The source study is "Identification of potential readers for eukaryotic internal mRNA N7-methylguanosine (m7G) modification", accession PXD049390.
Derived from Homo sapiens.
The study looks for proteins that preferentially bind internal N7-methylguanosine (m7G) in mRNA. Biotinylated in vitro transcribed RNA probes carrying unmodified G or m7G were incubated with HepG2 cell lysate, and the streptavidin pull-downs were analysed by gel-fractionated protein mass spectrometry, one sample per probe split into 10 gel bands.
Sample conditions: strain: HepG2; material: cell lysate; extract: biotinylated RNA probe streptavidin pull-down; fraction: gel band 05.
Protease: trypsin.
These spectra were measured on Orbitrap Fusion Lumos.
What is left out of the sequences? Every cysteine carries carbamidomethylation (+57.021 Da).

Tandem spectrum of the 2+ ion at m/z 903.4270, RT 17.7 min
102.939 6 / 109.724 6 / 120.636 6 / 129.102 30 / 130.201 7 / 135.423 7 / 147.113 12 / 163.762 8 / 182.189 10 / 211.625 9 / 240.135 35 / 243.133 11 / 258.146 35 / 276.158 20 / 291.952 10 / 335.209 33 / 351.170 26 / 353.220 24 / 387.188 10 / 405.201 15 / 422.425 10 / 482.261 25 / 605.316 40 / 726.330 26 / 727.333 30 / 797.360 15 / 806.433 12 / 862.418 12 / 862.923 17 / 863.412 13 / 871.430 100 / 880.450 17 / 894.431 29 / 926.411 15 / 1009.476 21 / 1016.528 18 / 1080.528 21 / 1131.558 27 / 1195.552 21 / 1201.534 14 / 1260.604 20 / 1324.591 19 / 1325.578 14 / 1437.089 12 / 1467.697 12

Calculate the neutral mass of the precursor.
1804.839 Da, calculated as (m/z − 1.00728) × 2.

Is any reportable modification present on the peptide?
Yes, the peptide is modified: cyclisation to pyroglutamate on the N-terminus and oxidation on M9.

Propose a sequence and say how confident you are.
[-17.0265]-QKLEEDAEM[+15.9949]KSLEEK (prob. 99%)

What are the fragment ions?
871.430 precursor-CH4SO++, 605.316 y(5), 258.146 y(2)-H2O, 240.135 b(2), 335.209 b(3)-H2O, 727.333 y(12)++, 129.102 y(1)-H2O, 894.431 precursor-H2O++, 1131.558 y(10)-CH4SO, 726.330 b(6), 482.261 b(4), 353.220 b(3), 1195.552 y(10), 1080.528 y(9), 1009.476 y(8), 1260.604 y(11)-CH4SO, 276.158 y(2), 1324.591 y(11), 1016.528 y(9)-CH4SO, 880.450 y(7), 405.201 y(3), 926.411 b(8), 797.360 b(7), 1201.534 b(10), 863.412 y(7)-NH3, 147.113 y(1), 243.133 int LE, 387.188 y(3)-H2O

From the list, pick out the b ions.
b2, b3, b4, b6, b7, b8 and b10.